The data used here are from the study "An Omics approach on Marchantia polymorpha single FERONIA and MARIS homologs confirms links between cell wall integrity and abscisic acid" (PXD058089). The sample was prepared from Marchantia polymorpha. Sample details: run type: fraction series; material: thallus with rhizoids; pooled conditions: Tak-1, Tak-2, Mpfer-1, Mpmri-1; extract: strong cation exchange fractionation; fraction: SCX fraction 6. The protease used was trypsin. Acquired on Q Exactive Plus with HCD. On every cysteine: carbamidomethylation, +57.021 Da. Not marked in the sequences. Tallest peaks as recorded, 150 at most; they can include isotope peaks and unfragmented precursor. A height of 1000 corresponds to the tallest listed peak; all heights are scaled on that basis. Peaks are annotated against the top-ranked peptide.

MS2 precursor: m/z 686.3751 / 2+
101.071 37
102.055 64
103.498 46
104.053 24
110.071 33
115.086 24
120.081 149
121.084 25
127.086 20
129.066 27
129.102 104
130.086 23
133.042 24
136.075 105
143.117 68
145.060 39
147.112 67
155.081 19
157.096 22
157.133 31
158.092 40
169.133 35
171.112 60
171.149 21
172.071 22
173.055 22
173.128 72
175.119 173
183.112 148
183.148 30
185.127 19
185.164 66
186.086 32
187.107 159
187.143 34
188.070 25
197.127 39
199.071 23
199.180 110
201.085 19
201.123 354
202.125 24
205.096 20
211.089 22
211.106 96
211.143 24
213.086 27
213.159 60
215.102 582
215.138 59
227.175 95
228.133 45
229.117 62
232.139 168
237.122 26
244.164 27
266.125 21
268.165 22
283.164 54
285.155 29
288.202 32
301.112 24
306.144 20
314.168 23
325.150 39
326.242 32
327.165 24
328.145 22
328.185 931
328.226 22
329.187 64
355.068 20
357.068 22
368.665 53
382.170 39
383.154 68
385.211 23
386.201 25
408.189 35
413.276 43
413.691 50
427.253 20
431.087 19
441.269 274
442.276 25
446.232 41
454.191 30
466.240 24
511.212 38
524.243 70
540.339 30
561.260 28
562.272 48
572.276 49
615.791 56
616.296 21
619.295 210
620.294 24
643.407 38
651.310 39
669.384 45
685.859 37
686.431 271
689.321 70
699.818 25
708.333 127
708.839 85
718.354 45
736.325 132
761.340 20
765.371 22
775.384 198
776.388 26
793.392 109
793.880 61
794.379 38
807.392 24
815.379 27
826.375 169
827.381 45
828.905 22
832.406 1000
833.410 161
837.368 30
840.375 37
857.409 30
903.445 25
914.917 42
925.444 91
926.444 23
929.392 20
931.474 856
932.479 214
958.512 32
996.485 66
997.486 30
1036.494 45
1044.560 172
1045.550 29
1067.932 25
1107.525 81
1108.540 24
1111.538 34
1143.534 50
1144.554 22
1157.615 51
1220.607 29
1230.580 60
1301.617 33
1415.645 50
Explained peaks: 175.119 -> y1 +R, 288.202 -> y2 +I, 562.272 -> y4 +CN, 619.295 -> y5 +G, 775.384 -> y7 +GV, 832.406 -> y8 +G, 931.474 -> y9 +V, 466.240 -> y9++, 1044.560 -> y10 +I, 215.102 -> b2 +DV, 328.185 -> b3 +L, 441.269 -> b4 +I, 540.339 -> b5 +V, 158.092 -> y1-NH3, 815.379 -> y8-NH3, 408.189 -> y8-NH3++, 187.107 -> a2, 413.276 -> a4, 129.102 -> internal-VG-CO, 157.096 -> internal-VG, 185.164 -> internal-VL-CO, 199.180 -> internal-LI-CO, 213.159 -> internal-VL, 227.175 -> internal-LI, 228.133 -> internal-NI, 326.242 -> internal-VLI, 133.042 -> imm. C(cam), 329.187 -> b3 isotope, 442.276 -> b4 isotope, 620.294 -> y5 isotope, 776.388 -> y7 isotope, 833.410 -> y8 isotope, 932.479 -> y9 isotope
Best hit: DVLIVGGVGCNIR
Confidence: 99%
PTMs: only the fixed ones
Formula: C58H102N18O18S
Precursor mass error: +1.2 ppm
Intensity explained: 51%
Bond coverage: 9 of 12
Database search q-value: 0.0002
Source protein: Glycoprotease 2 (GCP2, A0A176WL81)
Species: Marchantia polymorpha
Precursor neutral mass: 1370.736 Da